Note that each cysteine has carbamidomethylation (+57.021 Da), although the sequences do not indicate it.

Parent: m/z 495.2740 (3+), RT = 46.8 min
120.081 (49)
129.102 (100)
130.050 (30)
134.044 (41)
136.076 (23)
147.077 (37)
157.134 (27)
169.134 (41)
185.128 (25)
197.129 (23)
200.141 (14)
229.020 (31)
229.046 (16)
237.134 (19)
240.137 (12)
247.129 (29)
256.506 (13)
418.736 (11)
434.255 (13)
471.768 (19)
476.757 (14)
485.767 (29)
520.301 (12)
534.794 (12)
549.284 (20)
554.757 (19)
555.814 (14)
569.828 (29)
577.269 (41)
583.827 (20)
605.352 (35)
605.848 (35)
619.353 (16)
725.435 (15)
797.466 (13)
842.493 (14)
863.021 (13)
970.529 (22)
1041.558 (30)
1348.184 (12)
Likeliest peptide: KANQTKEGLPVALD - 90%
Chemical formula: C64H110N18O22
Error: -2.7 ppm
Cleavages seen: 5 of 13
Protein: RNA transcription, translation and transport factor protein (RTRAF, Q9Y224)
Species: Homo sapiens
Neutral mass: 1482.800 Da
Residues the ladder does not order: K1-A2, N3-L9, P10-V11
Assignments:
120.081 (49) "?"
129.102 (100) "?"
130.050 (30) "?"
134.044 (41) "y(1)"
136.076 (23) "?"
147.077 (37) "?"
157.134 (27) "?"
169.134 (41) "?"
185.128 (25) "?"
197.129 (23) "?"
200.141 (14) "b(2)"
229.020 (31) "?"
229.046 (16) "?"
237.134 (19) "?"
240.137 (12) "?"
247.129 (29) "y(2)"
256.506 (13) "?"
418.736 (11) "?"
434.255 (13) "?"
471.768 (19) "?"
476.757 (14) "b(9)-H2O++"
485.767 (29) "b(9)++"
520.301 (12) "?"
534.794 (12) "?"
549.284 (20) "?"
554.757 (19) "?"
555.814 (14) "?"
569.828 (29) "?"
577.269 (41) "?"
583.827 (20) "b(11)++"
605.352 (35) "?"
605.848 (35) "?"
619.353 (16) "b(12)++"
725.435 (15) "?"
797.466 (13) "?"
842.493 (14) "?"
863.021 (13) "?"
970.529 (22) "b(9)"
1041.558 (30) "?"
1348.184 (12) "?"

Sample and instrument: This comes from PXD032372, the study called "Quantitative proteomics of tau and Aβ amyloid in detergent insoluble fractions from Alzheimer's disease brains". Organism(s): Homo sapiens. The sample: material: frontal cortex; clinical group: Alzheimer's disease. The digest was prepared with Lys-N. Recorded with HCD fragmentation (instrument: Orbitrap Eclipse).